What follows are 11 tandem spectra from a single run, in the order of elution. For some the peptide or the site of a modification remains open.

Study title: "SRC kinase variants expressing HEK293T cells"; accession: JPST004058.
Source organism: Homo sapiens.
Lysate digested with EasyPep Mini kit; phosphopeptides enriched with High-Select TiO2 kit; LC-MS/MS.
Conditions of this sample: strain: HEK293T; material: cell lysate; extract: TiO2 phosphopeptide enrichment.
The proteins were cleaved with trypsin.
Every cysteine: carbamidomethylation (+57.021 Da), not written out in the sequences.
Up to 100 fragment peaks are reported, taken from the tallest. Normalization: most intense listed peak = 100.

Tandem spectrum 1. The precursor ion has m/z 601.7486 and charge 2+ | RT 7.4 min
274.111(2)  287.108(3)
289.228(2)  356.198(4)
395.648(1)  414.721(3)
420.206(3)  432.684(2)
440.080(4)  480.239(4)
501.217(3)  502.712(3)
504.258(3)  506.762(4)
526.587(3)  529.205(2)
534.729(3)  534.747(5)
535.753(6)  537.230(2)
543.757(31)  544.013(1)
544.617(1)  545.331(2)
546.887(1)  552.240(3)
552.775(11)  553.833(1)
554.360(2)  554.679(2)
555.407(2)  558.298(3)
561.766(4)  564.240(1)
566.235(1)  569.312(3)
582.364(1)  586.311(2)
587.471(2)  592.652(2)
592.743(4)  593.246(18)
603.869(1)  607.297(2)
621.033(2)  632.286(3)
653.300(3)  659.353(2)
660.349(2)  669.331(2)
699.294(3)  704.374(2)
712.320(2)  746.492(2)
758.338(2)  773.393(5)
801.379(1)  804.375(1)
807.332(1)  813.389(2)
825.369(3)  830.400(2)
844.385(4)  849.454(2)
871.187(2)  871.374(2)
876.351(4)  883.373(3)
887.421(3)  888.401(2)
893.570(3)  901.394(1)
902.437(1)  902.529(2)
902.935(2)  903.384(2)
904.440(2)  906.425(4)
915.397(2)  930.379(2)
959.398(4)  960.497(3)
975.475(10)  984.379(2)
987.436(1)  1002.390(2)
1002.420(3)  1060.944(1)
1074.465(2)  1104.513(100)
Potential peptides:
1. EAMNTRES[Phospho]GK [toss-up, 50%]
2. EAMNT[Phospho]RESGK [toss-up, 40%]
The peaks do not settle the modification site.
Organism: Homo sapiens; Measured neutral mass: 1201.483 Da
Fragment annotation for the leading candidate: 593.246 [prec-NH3^2], 975.475 [y9-H3PO4], 773.393 [y7-H3PO4], 592.743 [prec-H2O^2], 1002.420 [y8], 558.298 [y5-H3PO4], 537.230 [y9^2], 904.440 [y8-H3PO4], 984.379 [y8-H2O], 529.205 [b5-H2O], 871.374 [y7], 659.353 [y6-H3PO4], 901.394 [b8-H3PO4]

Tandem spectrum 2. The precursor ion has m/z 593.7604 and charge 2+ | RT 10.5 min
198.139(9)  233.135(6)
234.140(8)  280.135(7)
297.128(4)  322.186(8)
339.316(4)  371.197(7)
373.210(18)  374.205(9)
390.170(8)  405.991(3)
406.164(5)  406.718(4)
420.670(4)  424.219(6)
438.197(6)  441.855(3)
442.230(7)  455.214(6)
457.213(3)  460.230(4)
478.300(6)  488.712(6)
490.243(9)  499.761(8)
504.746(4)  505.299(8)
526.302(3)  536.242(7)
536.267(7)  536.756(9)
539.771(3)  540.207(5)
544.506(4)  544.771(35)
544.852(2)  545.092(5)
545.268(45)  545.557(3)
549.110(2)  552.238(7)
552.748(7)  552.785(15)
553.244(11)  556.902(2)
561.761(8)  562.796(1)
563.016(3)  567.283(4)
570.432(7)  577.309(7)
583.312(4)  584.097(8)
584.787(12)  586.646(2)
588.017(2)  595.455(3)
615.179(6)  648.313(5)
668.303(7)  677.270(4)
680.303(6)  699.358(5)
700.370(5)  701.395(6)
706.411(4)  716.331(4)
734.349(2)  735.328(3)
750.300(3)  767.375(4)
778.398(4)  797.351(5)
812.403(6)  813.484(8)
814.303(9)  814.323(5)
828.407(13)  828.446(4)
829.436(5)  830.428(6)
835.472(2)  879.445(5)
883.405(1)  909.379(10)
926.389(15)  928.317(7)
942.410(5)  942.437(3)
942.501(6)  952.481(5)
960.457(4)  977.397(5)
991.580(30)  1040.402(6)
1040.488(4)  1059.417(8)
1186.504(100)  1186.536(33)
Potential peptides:
1. M[Oxidation]LEEKS[Phospho]PEK [near certain, 99%]
Theoretical neutral mass: 1185.4989 Da; Precursor error: +6.2 ppm; Organism: Homo sapiens; Measured neutral mass: 1185.506 Da
Fragment annotation: 1186.504 [prec], 545.268 [prec-H3PO4^2 M+1], 544.771 [prec-H3PO4^2], 373.210 [y3], 926.389 [y7], 828.407 [y7-H3PO4], 814.303 [b6], 561.761 [prec-CH4SO^2], 390.170 [b3], 442.230 [y4-H3PO4], 668.303 [y5], 455.214 [b4-CH4SO], 233.135 [a2], 1040.402 [b8], 540.207 [y4], 797.351 [y6], 716.331 [b6-H3PO4], 583.312 [b5-CH4SO]

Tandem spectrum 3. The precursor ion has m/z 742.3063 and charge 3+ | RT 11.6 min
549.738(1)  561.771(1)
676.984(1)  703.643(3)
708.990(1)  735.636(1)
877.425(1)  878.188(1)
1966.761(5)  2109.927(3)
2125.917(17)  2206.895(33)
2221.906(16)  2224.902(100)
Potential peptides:
1. EKPNS[Phospho]GGTKS[Phospho]DSASDSQEIK [long shot, 15%]
2. EKPNS[Phospho]GGTKSDS[Phospho]ASDSQEIK [long shot, 10%]
3. EKPNSGGTKS[Phospho]DS[Phospho]ASDSQEIK [long shot, 10%]
4. EKPNSGGT[Phospho]KS[Phospho]DSASDSQEIK [long shot, 5%]
The peaks do not settle the modification site.
Measured neutral mass: 2223.897 Da
Fragment annotation for the leading candidate: 2224.902 [prec], 877.425 [y8]

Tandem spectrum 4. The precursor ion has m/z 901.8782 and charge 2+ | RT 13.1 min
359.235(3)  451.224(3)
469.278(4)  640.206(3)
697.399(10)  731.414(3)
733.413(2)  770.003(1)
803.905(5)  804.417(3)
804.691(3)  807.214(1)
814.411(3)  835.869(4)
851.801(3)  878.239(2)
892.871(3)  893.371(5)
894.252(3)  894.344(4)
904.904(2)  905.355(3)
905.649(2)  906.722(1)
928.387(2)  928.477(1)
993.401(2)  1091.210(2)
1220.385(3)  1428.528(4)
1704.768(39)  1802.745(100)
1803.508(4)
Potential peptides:
1. RNSS[Phospho]DS[Phospho]AIDNPKPNK [toss-up, 45%]
2. RNS[Phospho]SDS[Phospho]AIDNPKPNK [toss-up, 40%]
The peaks do not settle the modification site.
Organism: Homo sapiens; Measured neutral mass: 1801.742 Da
Fragment annotation for the leading candidate: 1802.745 [prec], 697.399 [y6], 893.371 [prec-NH3^2], 469.278 [y4-NH3], 1428.528 [b12-NH3], 892.871 [prec-H2O^2], 640.206 [b5], 1220.385 [b10], 878.239 [b7], 807.214 [b6]

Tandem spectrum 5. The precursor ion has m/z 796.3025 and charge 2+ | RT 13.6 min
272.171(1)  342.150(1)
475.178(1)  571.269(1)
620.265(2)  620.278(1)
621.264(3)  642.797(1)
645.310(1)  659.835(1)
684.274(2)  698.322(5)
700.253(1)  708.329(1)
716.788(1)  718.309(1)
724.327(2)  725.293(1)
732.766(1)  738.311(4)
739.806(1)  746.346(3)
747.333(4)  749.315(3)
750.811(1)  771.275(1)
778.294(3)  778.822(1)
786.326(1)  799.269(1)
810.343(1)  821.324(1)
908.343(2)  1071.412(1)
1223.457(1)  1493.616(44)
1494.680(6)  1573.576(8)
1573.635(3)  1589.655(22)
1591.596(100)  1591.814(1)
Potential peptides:
1. AGGS[Phospho]PASYHGSTS[Phospho]PR [likely, 65%]
2. AGGS[Phospho]PASYHGS[Phospho]TSPR [long shot, 15%]
3. AGGS[Phospho]PASYHGST[Phospho]SPR [long shot, 5%]
The peaks do not settle the modification site.
Measured neutral mass: 1590.590 Da
Fragment annotation for the leading candidate: 1591.596 [prec], 620.265 [y11^2], 684.274 [y6], 908.343 [b9], 821.324 [y7], 810.343 [b9-H3PO4], 571.269 [y11-H3PO4^2], 771.275 [b8], 272.171 [y2], 1071.412 [y9], 700.253 [b14-H2O^2]

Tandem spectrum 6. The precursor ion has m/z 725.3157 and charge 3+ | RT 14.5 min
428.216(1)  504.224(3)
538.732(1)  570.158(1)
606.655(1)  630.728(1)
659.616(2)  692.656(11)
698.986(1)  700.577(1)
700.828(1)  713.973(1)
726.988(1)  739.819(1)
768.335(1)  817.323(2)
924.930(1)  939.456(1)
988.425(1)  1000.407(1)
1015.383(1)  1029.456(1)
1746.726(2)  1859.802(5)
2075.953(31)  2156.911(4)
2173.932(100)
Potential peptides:
1. AQDIIGHHQS[Phospho]EDRETSDR [likely, 80%]
2. AQDIIGHHQSEDRETS[Phospho]DR [long shot, 5%]
The peaks do not settle the modification site.
Organism: Homo sapiens; Measured neutral mass: 2172.925 Da
Fragment annotation for the leading candidate: 2173.932 [prec], 692.656 [prec-H3PO4^3], 1859.802 [y15], 504.224 [y8^2], 1746.726 [y14], 817.323 [y13^2], 739.819 [y12-H3PO4^2], 428.216 [b4], 1000.407 [b17^2], 768.335 [y13-H3PO4^2], 538.732 [y9-H3PO4^2]

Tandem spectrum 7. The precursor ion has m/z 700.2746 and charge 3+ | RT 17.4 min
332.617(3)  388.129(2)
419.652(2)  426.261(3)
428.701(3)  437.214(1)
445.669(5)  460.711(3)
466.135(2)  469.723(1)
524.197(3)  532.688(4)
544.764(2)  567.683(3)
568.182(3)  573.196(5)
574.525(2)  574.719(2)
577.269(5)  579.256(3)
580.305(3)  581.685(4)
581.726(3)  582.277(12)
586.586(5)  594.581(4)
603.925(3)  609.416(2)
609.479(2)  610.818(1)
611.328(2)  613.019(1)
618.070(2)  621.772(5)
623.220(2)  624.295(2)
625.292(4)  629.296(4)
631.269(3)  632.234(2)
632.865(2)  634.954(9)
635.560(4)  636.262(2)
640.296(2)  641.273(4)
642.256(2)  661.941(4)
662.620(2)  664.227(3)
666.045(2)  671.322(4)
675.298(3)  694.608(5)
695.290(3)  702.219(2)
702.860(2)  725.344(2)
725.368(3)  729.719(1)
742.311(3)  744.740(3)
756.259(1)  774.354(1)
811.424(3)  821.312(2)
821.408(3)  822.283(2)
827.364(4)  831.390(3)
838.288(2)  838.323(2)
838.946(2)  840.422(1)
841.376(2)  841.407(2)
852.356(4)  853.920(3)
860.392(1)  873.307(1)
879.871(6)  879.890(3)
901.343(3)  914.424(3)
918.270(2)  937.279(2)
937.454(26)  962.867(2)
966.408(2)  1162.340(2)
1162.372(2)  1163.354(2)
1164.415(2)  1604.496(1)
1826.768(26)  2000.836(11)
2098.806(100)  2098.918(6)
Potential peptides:
1. S[Phospho]SS[Phospho]PCRTPEPDNDAHLR [long shot, 25%]
2. SSS[Phospho]PCRT[Phospho]PEPDNDAHLR [long shot, 25%]
3. S[Phospho]SSPCRT[Phospho]PEPDNDAHLR [long shot, 25%]
4. S[Phospho]S[Phospho]SPCRTPEPDNDAHLR [long shot, 10%]
The peaks do not settle the modification site.
Organism: Homo sapiens; Measured neutral mass: 2097.802 Da
Fragment annotation for the leading candidate: 2098.806 [prec], 937.454 [y8], 1826.768 [y15-H2O], 582.277 [y10^2], 694.608 [prec-NH3^3], 532.688 [b9-H3PO4^2], 581.685 [b9^2], 744.740 [b12^2], 460.711 [y8-NH3^2], 725.368 [y6], 624.295 [y11-NH3^2], 838.288 [b7-H3PO4], 419.652 [b7-H3PO4^2], 611.328 [y5], 918.270 [b7-H2O], 966.408 [y16^2], 1162.372 [b9], 962.867 [b16^2], 437.214 [internal DAHL]

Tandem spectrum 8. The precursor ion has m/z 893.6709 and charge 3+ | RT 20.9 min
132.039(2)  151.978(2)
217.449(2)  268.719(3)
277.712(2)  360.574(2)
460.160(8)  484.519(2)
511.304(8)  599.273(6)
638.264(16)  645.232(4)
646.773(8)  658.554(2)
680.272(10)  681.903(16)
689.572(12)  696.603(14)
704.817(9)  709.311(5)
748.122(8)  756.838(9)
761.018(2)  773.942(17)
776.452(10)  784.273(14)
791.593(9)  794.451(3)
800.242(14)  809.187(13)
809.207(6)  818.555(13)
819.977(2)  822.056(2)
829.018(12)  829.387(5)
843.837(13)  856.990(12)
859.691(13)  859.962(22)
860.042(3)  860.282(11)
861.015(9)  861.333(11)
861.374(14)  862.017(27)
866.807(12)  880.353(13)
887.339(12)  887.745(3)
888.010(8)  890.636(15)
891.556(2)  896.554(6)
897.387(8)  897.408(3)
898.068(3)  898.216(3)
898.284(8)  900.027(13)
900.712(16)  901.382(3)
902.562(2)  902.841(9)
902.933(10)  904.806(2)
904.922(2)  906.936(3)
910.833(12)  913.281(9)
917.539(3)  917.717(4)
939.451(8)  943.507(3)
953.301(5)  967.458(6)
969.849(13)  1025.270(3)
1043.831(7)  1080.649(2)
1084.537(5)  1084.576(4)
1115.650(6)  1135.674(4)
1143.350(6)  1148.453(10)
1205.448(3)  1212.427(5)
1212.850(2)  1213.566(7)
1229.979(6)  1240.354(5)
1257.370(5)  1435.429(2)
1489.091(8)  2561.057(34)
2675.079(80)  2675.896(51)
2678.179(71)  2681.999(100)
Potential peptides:
1. GLS[Phospho]EDTRSTSSHGT[Phospho]DEMESSSYR [long shot, 10%]
2. GLS[Phospho]EDTRSTSS[Phospho]HGTDEMESSSYR [long shot, 10%]
3. GLSEDTRSTSS[Phospho]HGT[Phospho]DEMESSSYR [long shot, 5%]
The peaks do not settle the modification site.
Measured neutral mass: 2677.991 Da
Fragment annotation for the leading candidate: 910.833 [b16^2], 861.015 [prec-H3PO4^3], 888.010 [prec-NH3^3], 599.273 [y5]

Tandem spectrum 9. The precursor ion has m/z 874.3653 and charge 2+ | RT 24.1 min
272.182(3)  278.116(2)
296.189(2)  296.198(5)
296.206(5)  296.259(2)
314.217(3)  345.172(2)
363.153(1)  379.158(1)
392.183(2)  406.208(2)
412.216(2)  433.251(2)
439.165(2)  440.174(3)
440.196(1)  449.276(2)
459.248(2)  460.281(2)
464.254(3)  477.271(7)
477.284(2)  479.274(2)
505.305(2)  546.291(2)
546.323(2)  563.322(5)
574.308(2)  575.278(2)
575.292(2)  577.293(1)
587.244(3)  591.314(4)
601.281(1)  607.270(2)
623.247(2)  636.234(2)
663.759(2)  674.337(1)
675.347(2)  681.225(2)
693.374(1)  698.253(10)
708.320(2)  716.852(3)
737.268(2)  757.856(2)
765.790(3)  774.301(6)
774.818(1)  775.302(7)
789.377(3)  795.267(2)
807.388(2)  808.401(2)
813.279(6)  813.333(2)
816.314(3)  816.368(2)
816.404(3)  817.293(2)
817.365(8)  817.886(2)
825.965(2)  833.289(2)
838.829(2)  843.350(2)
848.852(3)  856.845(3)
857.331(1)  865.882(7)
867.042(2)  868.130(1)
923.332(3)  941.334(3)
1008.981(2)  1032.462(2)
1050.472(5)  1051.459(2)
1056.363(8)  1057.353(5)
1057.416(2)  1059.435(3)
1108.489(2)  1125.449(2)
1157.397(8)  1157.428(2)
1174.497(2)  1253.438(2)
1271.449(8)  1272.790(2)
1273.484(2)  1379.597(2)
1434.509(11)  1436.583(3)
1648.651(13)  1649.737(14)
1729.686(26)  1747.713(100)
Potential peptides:
1. VTLYNTDQDGSDS[Phospho]PR [very likely, 85%]
2. VTLYNTDQDGS[Phospho]DSPR [long shot, 10%]
The peaks do not settle the modification site.
Theoretical neutral mass: 1746.7098 Da; Precursor error: +3.6 ppm; Organism: Homo sapiens; Measured neutral mass: 1746.716 Da
Fragment annotation for the leading candidate: 1747.713 [prec], 1648.651 [y14], 1434.509 [y12], 698.253 [y6], 1157.397 [y10], 1056.363 [y9], 1271.449 [y11], 477.271 [b4], 774.301 [y13^2], 813.279 [y7], 1050.472 [b9], 296.198 [b3-H2O], 563.322 [a5], 591.314 [b5], 1059.435 [y10-H3PO4], 789.377 [b7-H2O], 587.244 [y11-H3PO4^2], 765.790 [y13-NH3^2], 923.332 [y8-H2O], 816.314 [y14-NH3^2], 941.334 [y8], 636.234 [y11^2], 1032.462 [b9-H2O], 449.276 [a4], 439.165 [y3], 795.267 [y7-H2O], 807.388 [b7], 681.225 [y6-NH3], 843.350 [y8-H3PO4], 1253.438 [y11-H2O], 379.158 [internal YNT]

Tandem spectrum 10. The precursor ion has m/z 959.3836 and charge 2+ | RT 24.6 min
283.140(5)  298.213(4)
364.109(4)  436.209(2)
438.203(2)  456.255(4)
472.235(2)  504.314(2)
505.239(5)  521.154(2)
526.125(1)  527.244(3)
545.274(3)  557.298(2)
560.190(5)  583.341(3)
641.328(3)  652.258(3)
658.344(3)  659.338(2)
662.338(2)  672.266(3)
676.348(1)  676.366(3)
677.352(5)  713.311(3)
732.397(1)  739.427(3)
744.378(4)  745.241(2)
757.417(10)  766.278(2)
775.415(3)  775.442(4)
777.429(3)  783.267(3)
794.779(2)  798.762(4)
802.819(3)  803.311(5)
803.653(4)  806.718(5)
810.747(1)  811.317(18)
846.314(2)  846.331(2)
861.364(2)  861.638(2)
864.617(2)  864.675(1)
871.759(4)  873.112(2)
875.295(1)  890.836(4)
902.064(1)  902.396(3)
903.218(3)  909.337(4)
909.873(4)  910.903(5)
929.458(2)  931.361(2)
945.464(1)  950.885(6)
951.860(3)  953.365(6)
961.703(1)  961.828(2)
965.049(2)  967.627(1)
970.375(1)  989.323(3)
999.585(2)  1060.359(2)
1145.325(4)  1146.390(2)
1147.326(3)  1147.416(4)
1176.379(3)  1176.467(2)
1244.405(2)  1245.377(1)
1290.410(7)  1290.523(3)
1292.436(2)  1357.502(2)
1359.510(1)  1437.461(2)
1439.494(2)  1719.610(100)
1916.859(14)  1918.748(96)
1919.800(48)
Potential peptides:
1. VVPGQFDDADS[Phospho]SDSENR [toss-up, 45%]
2. VVPGQFDDADSS[Phospho]DSENR [toss-up, 40%]
The peaks do not settle the modification site.
Organism: Homo sapiens; Measured neutral mass: 1916.753 Da
Fragment annotation for the leading candidate: 1719.610 [y15], 811.317 [y15-H3PO4^2], 1290.410 [y11], 505.239 [y4], 283.140 [internal PGQ], 783.267 [y13^2], 989.323 [y8], 1437.461 [y12], 1060.359 [y9]

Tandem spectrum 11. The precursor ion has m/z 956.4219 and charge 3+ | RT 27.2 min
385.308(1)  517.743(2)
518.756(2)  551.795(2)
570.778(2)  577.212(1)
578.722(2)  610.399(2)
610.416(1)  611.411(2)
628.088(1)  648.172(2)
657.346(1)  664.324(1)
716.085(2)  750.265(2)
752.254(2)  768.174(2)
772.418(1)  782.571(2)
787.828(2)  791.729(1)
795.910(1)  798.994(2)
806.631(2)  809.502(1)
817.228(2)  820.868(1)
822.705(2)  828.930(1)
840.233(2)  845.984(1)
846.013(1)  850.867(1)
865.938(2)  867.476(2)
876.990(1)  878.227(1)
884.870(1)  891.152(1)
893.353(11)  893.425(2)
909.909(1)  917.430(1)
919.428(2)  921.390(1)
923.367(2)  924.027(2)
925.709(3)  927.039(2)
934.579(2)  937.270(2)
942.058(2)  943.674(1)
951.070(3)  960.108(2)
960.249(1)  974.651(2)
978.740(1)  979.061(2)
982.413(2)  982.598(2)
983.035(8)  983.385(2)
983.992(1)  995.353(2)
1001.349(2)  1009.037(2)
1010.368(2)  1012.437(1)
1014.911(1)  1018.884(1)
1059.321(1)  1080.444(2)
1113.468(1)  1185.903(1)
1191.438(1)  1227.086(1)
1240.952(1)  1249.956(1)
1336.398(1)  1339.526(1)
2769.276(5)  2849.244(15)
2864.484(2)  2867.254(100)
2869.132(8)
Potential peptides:
1. EEAS[Phospho]LLSHSPGTSNQSQPCS[Phospho]PKPIR [long shot, 25%]
2. EEASLLSHS[Phospho]PGTSNQSQPCS[Phospho]PKPIR [long shot, 15%]
3. EEASLLS[Phospho]HSPGTSNQSQPCS[Phospho]PKPIR [long shot, 10%]
The peaks do not settle the modification site.
Measured neutral mass: 2866.244 Da
Fragment annotation for the leading candidate: 2867.254 [prec], 517.743 [y8^2], 610.399 [y5], 919.428 [y7-H2O], 1080.444 [b20-H3PO4^2], 1113.468 [b10-H2O], 917.430 [y16^2]